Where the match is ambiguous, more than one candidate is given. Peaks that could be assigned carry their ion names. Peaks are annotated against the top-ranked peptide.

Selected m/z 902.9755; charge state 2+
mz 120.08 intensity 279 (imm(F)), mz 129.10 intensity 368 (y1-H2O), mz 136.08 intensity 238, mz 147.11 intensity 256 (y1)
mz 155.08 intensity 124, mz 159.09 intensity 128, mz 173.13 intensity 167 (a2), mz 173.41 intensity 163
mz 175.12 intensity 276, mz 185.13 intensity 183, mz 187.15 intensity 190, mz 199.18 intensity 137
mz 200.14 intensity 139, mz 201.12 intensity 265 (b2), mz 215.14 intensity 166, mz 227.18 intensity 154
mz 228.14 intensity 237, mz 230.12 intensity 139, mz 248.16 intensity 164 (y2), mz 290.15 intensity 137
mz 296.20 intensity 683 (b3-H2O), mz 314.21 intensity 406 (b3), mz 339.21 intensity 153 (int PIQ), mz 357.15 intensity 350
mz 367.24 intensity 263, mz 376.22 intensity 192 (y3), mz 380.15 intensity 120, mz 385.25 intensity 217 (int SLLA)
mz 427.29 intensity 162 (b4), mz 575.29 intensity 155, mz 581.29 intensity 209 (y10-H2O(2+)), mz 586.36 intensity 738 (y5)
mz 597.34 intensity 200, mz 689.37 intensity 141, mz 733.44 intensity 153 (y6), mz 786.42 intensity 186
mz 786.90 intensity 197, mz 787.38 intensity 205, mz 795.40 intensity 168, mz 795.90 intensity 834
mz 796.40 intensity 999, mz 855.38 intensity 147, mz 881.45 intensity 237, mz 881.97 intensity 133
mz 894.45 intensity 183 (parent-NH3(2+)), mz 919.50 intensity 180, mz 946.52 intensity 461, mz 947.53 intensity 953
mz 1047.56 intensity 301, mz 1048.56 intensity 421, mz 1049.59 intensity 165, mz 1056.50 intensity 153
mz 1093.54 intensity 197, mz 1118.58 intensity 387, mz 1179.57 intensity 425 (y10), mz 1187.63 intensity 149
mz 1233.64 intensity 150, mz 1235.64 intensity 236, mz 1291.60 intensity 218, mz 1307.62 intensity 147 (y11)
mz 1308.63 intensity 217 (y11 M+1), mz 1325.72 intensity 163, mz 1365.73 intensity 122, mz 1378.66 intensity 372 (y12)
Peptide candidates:
1) ISLLAQSDEDFPIQTK, probability 90%
Mods: none
Precursor mass error: +6.1 ppm
Observed mass: 1803.936 Da
Order not fixed by the main ion series: I1-S2, S7-D10, P12-I13

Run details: Cleaved with trypsin. MS/MS on Orbitrap Fusion, fragmentation by HCD.